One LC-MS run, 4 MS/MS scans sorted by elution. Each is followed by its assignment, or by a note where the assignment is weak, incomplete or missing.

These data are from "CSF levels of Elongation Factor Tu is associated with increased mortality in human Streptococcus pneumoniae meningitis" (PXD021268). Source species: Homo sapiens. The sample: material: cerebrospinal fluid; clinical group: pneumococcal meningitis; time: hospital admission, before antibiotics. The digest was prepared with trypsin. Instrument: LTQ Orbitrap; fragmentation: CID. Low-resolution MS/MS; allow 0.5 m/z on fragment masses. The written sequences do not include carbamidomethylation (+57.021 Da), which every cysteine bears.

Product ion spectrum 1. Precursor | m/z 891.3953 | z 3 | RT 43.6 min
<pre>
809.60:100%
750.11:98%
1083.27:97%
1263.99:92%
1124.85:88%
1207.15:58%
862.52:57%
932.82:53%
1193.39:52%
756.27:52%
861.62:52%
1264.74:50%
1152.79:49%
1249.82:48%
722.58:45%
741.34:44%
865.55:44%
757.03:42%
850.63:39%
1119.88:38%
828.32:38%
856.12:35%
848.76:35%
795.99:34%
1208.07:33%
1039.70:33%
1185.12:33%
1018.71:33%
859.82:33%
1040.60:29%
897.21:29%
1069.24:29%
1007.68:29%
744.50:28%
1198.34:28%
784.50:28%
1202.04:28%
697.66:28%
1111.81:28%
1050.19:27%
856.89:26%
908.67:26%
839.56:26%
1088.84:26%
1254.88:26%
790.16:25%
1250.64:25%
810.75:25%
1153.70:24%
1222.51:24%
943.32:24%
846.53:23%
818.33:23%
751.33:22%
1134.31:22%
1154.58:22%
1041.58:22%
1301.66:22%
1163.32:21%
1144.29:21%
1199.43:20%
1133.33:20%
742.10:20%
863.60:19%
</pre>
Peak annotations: 1301.66 (y10), 932.82 (y15^2), 1152.79 (y19^2), 809.60 (b7), 908.67 (b8), 828.32 (b14^2), 943.32 (b16^2), 1018.71 (b17^2), 1083.27 (b18^2), 722.58 (b18^3), 756.27 (b19^3), 1207.15 (b20^2), 1263.99 (b21^2), 1039.70 (y17^2 or b9), 810.75 (b7 13C)
Potential peptides: {"LVRPEVDVMCTAFHDNEETFLK + a sodium ion in place of a proton (+21.982 Da) (site open)": 0.90}

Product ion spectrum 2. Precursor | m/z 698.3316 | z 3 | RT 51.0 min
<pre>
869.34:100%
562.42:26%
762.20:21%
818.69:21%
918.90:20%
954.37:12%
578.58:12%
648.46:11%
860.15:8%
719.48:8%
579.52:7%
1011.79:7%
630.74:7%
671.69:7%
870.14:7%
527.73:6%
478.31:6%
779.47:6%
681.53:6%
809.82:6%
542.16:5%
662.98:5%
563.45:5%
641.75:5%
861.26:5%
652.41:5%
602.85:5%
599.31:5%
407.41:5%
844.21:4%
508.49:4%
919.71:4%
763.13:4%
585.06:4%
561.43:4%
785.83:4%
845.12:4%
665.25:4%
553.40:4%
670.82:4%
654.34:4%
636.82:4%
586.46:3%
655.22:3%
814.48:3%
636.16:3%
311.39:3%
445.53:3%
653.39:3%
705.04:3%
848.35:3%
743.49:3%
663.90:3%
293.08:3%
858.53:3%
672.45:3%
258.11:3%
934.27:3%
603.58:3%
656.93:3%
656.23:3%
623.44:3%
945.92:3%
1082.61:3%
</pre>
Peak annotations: 407.41 (y3), 478.31 (y4), 648.46 (y6), 719.48 (y7), 762.20 (y14^2), 818.69 (y15^2), 869.34 (y16^2), 918.90 (y17^2), 954.37 (y18^2), 258.11 (b3), 1082.61 (b11), 860.15 (y16-H2O^2), 553.40 (b6-H2O)
Potential peptides: {"ADAVTLDGGFIYEAGLAPYK with a sodium ion in place of a proton (+21.982 Da) (unlocalised)": 0.90}

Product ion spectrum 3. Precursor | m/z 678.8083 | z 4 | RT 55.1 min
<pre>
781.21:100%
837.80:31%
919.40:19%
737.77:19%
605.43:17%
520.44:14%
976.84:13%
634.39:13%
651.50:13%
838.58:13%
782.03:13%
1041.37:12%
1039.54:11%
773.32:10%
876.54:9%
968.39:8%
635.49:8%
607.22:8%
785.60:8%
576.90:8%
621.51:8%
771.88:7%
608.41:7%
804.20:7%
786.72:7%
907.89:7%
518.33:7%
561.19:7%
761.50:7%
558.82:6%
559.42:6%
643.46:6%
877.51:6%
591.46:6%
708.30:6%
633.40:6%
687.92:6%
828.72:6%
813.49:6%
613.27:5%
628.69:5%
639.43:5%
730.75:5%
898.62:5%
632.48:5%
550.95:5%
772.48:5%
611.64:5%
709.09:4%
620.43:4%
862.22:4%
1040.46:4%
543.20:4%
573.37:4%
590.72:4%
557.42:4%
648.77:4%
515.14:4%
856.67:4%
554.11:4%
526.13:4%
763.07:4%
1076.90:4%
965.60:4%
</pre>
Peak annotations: nothing assigned
Potential peptides: none found

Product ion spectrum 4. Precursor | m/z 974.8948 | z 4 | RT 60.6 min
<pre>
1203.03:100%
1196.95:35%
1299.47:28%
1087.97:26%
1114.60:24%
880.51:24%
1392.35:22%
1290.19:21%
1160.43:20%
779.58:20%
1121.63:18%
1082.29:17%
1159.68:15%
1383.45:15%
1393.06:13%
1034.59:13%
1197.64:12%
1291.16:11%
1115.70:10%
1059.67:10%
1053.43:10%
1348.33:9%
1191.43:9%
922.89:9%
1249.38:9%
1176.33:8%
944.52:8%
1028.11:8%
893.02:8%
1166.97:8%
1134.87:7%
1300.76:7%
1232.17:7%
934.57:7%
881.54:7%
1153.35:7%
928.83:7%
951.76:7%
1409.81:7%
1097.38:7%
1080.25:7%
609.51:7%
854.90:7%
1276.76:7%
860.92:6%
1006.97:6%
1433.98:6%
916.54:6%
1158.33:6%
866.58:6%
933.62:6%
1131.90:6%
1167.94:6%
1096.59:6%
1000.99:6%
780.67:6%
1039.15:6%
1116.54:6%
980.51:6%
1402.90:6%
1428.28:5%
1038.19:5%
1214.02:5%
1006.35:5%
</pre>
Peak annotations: 779.58 (y7), 880.51 (y8), 1114.60 (y10), 1300.76 (y11), 1159.68 (y31^3), 1191.43 (b21^2), 1299.47 (b23^2), 1392.35 (b24^2), 933.62 (y9-H2O), 1096.59 (y10-H2O), 1290.19 (b23-H2O^2), 1196.95 (y32-H2O^3 or y32-NH3^3), 780.67 (y7 13C), 881.54 (y8 13C)
Potential peptides: {"YQEDTCYGDAGSAFAVHDLEEDTWYATGILSFDK plus a sodium ion in place of a proton (+21.982 Da), site not determined": 0.40}